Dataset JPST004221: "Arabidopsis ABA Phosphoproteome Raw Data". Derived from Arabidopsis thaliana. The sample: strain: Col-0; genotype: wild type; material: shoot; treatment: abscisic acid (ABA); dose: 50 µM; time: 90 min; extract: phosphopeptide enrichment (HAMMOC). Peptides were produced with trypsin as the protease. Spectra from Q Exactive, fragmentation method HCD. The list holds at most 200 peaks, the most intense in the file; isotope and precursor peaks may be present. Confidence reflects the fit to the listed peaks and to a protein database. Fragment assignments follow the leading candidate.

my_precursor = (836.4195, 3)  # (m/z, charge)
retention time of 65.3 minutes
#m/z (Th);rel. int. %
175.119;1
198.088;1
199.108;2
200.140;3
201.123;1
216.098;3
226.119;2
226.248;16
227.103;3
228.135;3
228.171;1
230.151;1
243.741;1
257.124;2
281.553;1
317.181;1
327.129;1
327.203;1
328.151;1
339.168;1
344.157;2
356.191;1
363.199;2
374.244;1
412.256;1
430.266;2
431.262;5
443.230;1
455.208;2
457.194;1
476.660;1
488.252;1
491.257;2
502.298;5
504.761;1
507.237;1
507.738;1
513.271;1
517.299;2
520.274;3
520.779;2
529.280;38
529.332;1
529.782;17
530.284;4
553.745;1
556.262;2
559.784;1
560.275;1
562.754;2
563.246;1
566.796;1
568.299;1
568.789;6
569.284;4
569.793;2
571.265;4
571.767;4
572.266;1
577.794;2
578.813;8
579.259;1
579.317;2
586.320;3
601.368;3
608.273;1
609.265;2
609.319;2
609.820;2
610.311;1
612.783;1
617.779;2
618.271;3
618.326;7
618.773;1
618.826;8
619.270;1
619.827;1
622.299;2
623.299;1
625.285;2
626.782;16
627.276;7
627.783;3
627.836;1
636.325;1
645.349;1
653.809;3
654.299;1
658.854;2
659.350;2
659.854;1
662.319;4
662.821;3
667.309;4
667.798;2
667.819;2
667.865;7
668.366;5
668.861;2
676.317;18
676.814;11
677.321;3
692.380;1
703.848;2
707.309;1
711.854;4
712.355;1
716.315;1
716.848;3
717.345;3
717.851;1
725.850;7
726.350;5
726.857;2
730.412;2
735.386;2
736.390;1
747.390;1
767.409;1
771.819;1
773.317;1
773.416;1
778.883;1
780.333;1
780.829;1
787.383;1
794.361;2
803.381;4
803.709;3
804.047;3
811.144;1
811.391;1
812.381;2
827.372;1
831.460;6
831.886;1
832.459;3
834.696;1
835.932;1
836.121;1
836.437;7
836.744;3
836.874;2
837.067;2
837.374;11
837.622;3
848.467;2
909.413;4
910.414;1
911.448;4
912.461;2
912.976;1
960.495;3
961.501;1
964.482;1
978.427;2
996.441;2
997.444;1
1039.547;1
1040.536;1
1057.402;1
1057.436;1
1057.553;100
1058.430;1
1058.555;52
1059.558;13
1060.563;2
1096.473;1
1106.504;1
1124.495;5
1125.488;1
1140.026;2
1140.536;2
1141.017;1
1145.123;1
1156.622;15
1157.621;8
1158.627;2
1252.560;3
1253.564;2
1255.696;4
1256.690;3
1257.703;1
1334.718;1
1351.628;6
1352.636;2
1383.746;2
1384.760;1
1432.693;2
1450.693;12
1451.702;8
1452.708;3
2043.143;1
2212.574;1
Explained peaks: 374.244 y3 +QVK, 431.262 y4 +G, 502.298 y5 +A, 601.368 y6 +V, 730.412 y7 +E, 831.460 y8 +T, 960.495 y9 +E, 1057.553 y10 +P, 529.280 y10²⁺, 1156.622 y11 +V, 578.813 y11²⁺, 1255.696 y12 +V, 1383.746 y13 +Q, 692.380 y13²⁺, 230.151 b2 +KT, 317.181 b3 +S, 430.266 b4 +L, 517.299 b5 +S, 909.413 b8 +S[+79.9663]PQ, 455.208 b8²⁺, 996.441 b9 +S, 1124.495 b10 +Q, 562.754 b10²⁺, 1252.560 b11 +Q, 626.782 b11²⁺, 1351.628 b12 +V, 676.317 b12²⁺, 1450.693 b13 +V, 725.850 b13²⁺, 228.171 y2-H2O, 1039.547 y10-H2O, 1040.536 y10-NH3, 520.274 y10-H2O²⁺, 412.256 b4-H2O, 586.320 b6-H3PO4, 978.427 b9-H2O, 553.745 b10-H2O²⁺, 577.794 b11-H3PO4²⁺, 617.779 b11-H2O²⁺, 618.271 b11-NH3²⁺, 667.309 b12-H2O²⁺, 667.798 b12-NH3²⁺, 1432.693 b13-H2O, 716.848 b13-H2O²⁺, 717.345 b13-NH3²⁺, 198.088 internal-QS-H2O, 199.108 internal-PE-CO, 200.140 internal-QV-CO, 201.123 internal-SL, 216.098 internal-QS, 226.119 internal-PQ, 227.103 internal-PE, 228.135 internal-QV, 257.124 internal-QQ, 327.203 internal-QVV, 328.151 internal-PET, 344.157 internal-QSQ, 356.191 internal-QQV, 457.194 internal-PETE, 556.262 internal-PETEV, 520.779 y10-H2O²⁺ isotope, 529.782 y10²⁺ isotope, 530.284 y10²⁺ 2nd isotope, 579.317 y11²⁺ isotope, 618.773 b11-NH3²⁺ isotope, 619.270 b11-NH3²⁺ 2nd isotope, 676.814 b12²⁺ isotope, 677.321 b12²⁺ 2nd isotope, 717.851 b13-NH3²⁺ isotope, 726.350 b13²⁺ isotope, 726.857 b13²⁺ 2nd isotope, 832.459 y8 isotope, 910.414 b8 isotope, 961.501 y9 isotope, 997.444 b9 isotope, 1058.555 y10 isotope, 1059.558 y10 2nd isotope, 1060.563 y10 3rd isotope, 1125.488 b10 isotope, 1157.621 y11 isotope, 1158.627 y11 2nd isotope, 1253.564 b11 isotope, 1256.690 y12 isotope, 1257.703 y12 2nd isotope, 1352.636 b12 isotope, 1384.760 y13 isotope, 1451.702 b13 isotope, 1452.708 b13 2nd isotope
First choice: KTSLSS[+79.9663]PQSQQVVPETEVAGQVK 95%
Modifications: phosphorylation on S6
Calculated mass: 2506.2316 Da
Share of listed intensity explained: 68%
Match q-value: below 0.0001
Residues the ladder does not order: K1-T2, S6-Q8, Q21-K23